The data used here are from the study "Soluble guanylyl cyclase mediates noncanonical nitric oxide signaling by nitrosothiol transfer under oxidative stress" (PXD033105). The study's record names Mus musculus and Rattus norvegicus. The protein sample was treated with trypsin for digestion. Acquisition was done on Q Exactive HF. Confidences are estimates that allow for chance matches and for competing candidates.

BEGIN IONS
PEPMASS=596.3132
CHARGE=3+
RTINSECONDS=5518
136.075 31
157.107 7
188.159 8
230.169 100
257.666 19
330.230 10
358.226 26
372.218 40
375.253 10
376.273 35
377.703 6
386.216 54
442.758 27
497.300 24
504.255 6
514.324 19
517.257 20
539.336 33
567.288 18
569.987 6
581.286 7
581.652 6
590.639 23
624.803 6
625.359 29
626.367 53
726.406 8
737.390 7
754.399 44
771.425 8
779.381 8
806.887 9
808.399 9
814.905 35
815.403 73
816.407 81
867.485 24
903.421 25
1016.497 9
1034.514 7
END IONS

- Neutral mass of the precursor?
  The neutral mass is 1785.918 Da, from (m/z − 1.00728) × 3.

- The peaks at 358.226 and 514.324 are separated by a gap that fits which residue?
  Peak-to-peak difference 156.098; matches arginine (R), residue mass 156.101.

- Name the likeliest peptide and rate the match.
  1. [TMT6plex]-QRQEIC[Methylthio]QSYK[TMT6plex] (very strong)

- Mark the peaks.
  376.273 [y1], 539.336 [y2], 626.367 [y3], 903.421 [y5], 1016.497 [y6], 358.226 [b1], 514.324 [b2], 257.666 [b2²⁺], 771.425 [b4], 386.216 [b4²⁺], 442.758 [b5²⁺], 517.257 [b6²⁺], 581.286 [b7²⁺], 624.803 [b8²⁺], 497.300 [b2-NH3], 625.359 [b3-NH3], 754.399 [b4-NH3], 377.703 [b4-NH3²⁺], 867.485 [b5-NH3], 330.230 [a1], 590.639 [precursor-NH3³⁺], 136.075 [Imm-Y], 230.169 [whole tag]

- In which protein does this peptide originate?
  Annexin A6 (Anxa6, P48037, Rattus norvegicus), residues 54 to 63; the same sequence is also encoded elsewhere (other genes: 2).

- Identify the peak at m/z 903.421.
  m/z 903.421 is assigned as y5, that is, the last 5 residues (CQSYK), charge 1+.

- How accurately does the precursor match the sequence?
  The theoretical m/z is 596.3163, which gives an error of -5.2 ppm.